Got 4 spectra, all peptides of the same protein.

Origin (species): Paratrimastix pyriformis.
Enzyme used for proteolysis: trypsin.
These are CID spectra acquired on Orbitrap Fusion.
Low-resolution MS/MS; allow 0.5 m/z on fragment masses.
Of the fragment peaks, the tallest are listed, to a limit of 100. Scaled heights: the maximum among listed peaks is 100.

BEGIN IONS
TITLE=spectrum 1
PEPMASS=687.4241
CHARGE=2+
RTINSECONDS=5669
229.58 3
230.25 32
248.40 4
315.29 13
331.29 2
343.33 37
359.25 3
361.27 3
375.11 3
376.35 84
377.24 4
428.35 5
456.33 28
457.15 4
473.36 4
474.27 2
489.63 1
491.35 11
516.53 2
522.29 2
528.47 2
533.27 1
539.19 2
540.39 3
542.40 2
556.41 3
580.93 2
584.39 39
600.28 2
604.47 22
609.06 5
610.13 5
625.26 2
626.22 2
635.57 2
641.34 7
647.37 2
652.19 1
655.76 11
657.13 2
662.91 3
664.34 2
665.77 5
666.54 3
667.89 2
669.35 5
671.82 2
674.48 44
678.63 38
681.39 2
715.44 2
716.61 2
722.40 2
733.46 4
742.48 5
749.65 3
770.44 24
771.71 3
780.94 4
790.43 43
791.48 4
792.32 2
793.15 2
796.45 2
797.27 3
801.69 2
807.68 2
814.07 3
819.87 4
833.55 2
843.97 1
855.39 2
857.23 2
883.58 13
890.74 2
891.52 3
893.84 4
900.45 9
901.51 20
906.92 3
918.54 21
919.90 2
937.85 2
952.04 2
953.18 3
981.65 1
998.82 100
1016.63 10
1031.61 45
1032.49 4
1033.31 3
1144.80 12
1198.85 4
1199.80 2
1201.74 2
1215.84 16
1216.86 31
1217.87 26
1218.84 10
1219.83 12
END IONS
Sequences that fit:
* [TMT6plex]-LLQGEIDK[TMT6plex] | 0.99
Marked peaks: 315.29 (a(1)), 343.33 (b(1)), 359.25 (y(1)-NH3), 376.35 (y(1)), 377.24 (y(1) 13C), 428.35 (a(2)), 456.33 (b(2)), 457.15 (b(2) 13C), 473.36 (y(2)-H2O), 491.35 (y(2)), 556.41 (a(3)), 584.39 (b(3)), 604.47 (y(3)), 641.34 (b(4)), 678.63 (parent-H2O 2+), 733.46 (y(4)), 742.48 (a(5)), 770.44 (b(5)), 790.43 (y(5)), 791.48 (y(5) 13C), 883.58 (b(6)), 900.45 (y(6)-H2O), 901.51 (y(6)-NH3), 918.54 (y(6)), 1031.61 (y(7)), 1032.49 (y(7) 13C)

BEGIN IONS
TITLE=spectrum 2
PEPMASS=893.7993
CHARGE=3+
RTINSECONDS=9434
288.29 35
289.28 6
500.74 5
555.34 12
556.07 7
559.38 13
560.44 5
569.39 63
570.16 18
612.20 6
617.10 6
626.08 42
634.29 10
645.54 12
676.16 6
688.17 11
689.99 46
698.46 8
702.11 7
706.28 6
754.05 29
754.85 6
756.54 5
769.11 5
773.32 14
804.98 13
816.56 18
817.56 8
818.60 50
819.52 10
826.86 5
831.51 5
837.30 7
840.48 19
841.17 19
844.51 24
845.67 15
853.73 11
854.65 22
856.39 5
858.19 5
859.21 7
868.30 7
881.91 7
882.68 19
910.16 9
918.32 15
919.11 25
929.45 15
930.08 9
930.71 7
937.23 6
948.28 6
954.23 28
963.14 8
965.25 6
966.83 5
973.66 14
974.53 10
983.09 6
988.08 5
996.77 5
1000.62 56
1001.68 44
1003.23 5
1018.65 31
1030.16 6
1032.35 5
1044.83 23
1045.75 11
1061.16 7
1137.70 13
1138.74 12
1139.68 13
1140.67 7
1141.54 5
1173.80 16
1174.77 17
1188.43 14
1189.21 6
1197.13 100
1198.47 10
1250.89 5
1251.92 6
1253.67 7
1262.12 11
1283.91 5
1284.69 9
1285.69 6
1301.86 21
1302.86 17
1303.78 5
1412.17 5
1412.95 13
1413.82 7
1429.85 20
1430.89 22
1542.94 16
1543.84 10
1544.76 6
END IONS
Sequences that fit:
* [TMT6plex]-SLEEQLAHLQQEAEAQLEDLR | 0.99
Marked peaks: 288.29 (y(2)), 559.38 (b(3)), 560.44 (b(3) 13C), 569.39 (b(8) 2+), 626.08 (b(9) 2+), 645.54 (y(5)), 689.99 (b(10) 2+), 754.05 (b(11) 2+), 756.54 (y(6)-NH3), 816.56 (b(5)), 817.56 (b(5) 13C), 818.60 (b(12) 2+), 831.51 (y(14)-H2O 2+), 840.48 (y(14) 2+), 844.51 (y(7)), 845.67 (y(7) 13C), 954.23 (b(15) 2+), 973.66 (y(8)), 974.53 (y(8) 13C), 996.77 (y(17) 2+), 1000.62 (b(7)), 1001.68 (b(7) 13C), 1061.16 (y(18) 2+), 1137.70 (b(8)), 1250.89 (b(9)), 1284.69 (y(11)-NH3), 1285.69 (y(11)-NH3 13C), 1301.86 (y(11)), 1302.86 (y(11) 13C), 1429.85 (y(12)), 1430.89 (y(12) 13C), 1542.94 (y(13)), 1543.84 (y(13) 13C)

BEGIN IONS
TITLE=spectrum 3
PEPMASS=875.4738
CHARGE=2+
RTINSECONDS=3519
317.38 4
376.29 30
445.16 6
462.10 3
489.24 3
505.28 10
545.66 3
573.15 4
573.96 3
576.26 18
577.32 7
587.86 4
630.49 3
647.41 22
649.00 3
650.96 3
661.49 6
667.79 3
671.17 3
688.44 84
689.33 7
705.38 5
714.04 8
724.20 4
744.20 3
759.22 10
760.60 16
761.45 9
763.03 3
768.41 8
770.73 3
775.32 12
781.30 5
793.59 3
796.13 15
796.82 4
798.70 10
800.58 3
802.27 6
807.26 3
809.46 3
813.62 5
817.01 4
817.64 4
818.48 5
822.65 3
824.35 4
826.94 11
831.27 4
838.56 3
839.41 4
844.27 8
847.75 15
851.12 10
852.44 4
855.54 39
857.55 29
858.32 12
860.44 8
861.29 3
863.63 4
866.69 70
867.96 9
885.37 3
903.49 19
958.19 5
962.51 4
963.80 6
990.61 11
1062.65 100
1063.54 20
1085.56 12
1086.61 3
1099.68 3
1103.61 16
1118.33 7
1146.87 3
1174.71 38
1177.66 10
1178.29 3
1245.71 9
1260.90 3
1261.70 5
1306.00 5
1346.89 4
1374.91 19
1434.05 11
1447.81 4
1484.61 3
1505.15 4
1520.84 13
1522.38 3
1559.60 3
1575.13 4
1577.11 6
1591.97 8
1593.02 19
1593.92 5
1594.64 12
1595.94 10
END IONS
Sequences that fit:
* [TMT6plex]-SQQDSQSLAAEK[TMT6plex] | 0.99
Marked peaks: 317.38 (b(1)), 376.29 (y(1)), 505.28 (y(2)), 576.26 (y(3)), 577.32 (y(3) 13C), 630.49 (y(4)-NH3), 647.41 (y(4)), 688.44 (b(4)), 689.33 (b(4) 13C), 760.60 (y(5)), 761.45 (y(5) 13C), 775.32 (b(5)), 847.75 (y(6)), 866.69 (parent-H2O 2+), 885.37 (b(6)-H2O), 903.49 (b(6)), 990.61 (b(7)), 1062.65 (y(8)), 1063.54 (y(8) 13C), 1085.56 (b(8)-H2O), 1103.61 (b(8)), 1174.71 (b(9)), 1177.66 (y(9)), 1245.71 (b(10)), 1374.91 (b(11)), 1434.05 (y(11))

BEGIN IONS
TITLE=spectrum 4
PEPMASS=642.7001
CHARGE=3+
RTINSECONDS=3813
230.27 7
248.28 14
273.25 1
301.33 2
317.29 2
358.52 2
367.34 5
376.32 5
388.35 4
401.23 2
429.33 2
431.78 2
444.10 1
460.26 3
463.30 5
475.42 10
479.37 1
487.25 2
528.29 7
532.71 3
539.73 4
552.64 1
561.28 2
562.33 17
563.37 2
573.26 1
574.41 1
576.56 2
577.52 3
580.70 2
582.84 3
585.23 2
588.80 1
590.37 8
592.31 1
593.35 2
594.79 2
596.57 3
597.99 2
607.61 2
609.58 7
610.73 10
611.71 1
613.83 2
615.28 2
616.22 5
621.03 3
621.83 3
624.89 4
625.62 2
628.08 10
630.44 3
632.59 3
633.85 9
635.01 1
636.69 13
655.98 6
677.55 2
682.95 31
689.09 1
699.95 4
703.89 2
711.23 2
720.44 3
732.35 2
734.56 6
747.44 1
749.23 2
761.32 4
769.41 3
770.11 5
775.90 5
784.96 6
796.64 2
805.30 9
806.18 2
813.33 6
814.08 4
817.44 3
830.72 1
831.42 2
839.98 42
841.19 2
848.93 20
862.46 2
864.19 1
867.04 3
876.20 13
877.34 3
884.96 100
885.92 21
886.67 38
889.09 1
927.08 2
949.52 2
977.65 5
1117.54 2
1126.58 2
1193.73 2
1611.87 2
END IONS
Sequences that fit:
* [TMT6plex]-SAVEMTESEK[TMT6plex]K[TMT6plex] | 0.99
Marked peaks: 317.29 (b(1)), 367.34 (y(2) 2+), 376.32 (y(1)), 388.35 (b(2)), 475.42 (y(4) 2+), 532.71 (b(8) 2+), 590.37 (y(6) 2+), 616.22 (b(4)), 636.69 (parent-H2O 3+), 655.98 (y(7) 2+), 720.44 (y(8) 2+), 770.11 (y(9) 2+), 775.90 (b(10) 2+), 805.30 (y(10) 2+), 862.46 (y(3)), 977.65 (b(7))

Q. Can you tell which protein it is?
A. Uncharacterized protein (PAPYR_5296, A0ABQ8UHS0).